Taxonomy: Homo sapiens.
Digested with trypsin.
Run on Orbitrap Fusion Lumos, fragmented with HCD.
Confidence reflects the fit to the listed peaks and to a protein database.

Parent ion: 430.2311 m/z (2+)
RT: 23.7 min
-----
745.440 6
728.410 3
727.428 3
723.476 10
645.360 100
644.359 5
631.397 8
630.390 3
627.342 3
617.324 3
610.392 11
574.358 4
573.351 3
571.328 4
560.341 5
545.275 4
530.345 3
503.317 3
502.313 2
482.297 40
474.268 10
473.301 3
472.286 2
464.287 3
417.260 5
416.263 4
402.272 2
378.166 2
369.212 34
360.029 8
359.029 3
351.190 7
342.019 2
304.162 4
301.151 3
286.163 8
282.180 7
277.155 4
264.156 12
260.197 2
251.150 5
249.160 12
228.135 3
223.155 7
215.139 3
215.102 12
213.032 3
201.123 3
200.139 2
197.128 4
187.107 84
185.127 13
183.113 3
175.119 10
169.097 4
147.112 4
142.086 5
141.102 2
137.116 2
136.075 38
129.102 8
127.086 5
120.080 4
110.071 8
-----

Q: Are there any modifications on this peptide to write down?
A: Yes. Modification(s): a heavy SILAC label on R7.

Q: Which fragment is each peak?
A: 136.08 = imm Y | 183.11 = internal-LS-H2O | 185.13 = y1 | 187.11 = a2 | 201.12 = internal-LS | 215.10 = b2 | 249.16 = internal-YL-CO | 277.16 = internal-YL | 282.18 = y2 | 369.21 = y3 | 378.17 = b3 | 464.29 = y4-H2O | 482.30 = y4 | 645.36 = y5

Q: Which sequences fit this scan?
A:
1. DVYLSPR(+10), probability 0.98

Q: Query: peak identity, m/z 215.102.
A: m/z 215.102 is labelled b2, which refers to the first 2 residues (DV), charge 1+.

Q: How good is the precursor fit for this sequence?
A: By calculation the m/z is 430.2310, which means an error of +0.2 ppm.

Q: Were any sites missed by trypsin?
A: Missed cleavages: none.